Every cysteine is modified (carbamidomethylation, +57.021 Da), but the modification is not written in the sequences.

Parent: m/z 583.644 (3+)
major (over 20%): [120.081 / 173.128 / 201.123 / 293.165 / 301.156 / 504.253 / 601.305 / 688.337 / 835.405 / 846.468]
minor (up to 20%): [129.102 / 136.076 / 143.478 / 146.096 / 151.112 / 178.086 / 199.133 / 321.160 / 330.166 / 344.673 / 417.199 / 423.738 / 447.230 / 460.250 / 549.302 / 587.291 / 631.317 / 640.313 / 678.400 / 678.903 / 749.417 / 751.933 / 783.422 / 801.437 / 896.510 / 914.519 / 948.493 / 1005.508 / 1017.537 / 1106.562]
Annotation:
  447.230 y4
  504.253 y5 +G
  601.305 y6 +P
  301.156 y6^2
  688.337 y7 +S
  344.673 y7^2
  835.405 y8 +F
  948.493 y9 +L
  1005.508 y10 +G
  1106.562 y11 +T
  201.123 b2 +SI
  417.199 b4 +TD
  801.437 b8
  914.519 b9 +L
  783.422 b8-H2O
  896.510 b9-H2O
  173.128 a2
  330.166 int(ITD)
  120.081 imm F
Plausible peptides: {"SITDILTGLFSPGSGNR[+14.0157]": "probable, 85%"}
Modifications: methylation on R17; Chemical formula: C76H125N21O26; Calculated monoisotopic mass: 1747.9105 Da; Intensity explained: 57%; Neutral mass: 1747.910 Da; Order not shown by the fragments: S1-I2, T3-D4, S14-R17

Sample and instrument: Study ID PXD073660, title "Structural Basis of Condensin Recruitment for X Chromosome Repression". Derived from Caenorhabditis elegans. The study asks how the C. elegans dosage compensation condensin IDC is recruited to the X chromosomes and identifies SDC-3 as an adaptor binding the DPY-27 elbow. Purified recombinant condensin IDC subcomplexes and SDC-3 fragments were cross-linked with BS3 and analysed by cross-linking mass spectrometry to support cryo-EM structural modelling. Recorded for this sample: treatment: BS3 cross-linking; dose: 0.5 mM BS3; extract: in-gel trypsin digest of cross-linked bands. Protease: trypsin. Instrument of acquisition: Orbitrap Ascend.